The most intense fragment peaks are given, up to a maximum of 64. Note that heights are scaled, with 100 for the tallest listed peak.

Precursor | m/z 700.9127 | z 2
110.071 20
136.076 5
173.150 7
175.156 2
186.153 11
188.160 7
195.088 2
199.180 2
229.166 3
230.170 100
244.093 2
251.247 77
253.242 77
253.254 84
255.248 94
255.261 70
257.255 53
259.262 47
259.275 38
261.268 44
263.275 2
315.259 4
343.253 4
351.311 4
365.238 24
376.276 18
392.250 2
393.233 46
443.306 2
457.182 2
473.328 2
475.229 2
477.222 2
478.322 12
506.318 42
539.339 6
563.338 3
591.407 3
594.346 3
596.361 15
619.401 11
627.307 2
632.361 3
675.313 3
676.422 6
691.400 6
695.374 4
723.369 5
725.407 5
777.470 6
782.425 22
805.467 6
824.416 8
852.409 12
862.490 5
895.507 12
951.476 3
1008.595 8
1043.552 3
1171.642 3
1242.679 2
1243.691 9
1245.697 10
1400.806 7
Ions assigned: [(136.076, "immonium Y"), (230.170, "tag ion"), (244.093, "internal-GEG"), (365.238, "a1"), (376.276, "y1"), (393.233, "b1"), (478.322, "a2"), (506.318, "b2"), (539.339, "y2"), (591.407, "a3"), (596.361, "y3"), (619.401, "b3"), (676.422, "b4"), (725.407, "y4"), (777.470, "a5"), (782.425, "y5"), (805.467, "b5"), (862.490, "b6"), (895.507, "y6"), (1008.595, "y7")]
Shortlist:
1) [+229.1629]-YLIGEGYK[+229.1629]: 0.99
Formula: C61[13C]8H107N11[15N]2O17
Mass error: -0.6 ppm
Backbone bonds with an ion: 7 of 7
Protein match: Testis-expressed sequence 264 protein (MGAL_10B074154, A0A8B6FCK2)
Taxon: Mytilus galloprovincialis
Precursor neutral mass: 1399.811 Da
Stretches of unproven order: none
Further peaks fit a co-eluting peptide: [+229.1629]-IYGC[+57.0215]EVHGFDPSMK[+229.1629] [z=3] - b3 563.338, y3 594.346, y4 691.400, b4 723.369, b5 852.409, b6 951.476

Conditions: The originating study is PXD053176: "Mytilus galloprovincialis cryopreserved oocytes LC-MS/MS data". The sample under study is from Mytilus galloprovincialis. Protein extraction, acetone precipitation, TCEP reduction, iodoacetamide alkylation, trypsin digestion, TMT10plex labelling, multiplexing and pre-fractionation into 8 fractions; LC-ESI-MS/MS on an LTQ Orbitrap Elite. Protein digestion was performed with trypsin. Spectra from LTQ Orbitrap Elite.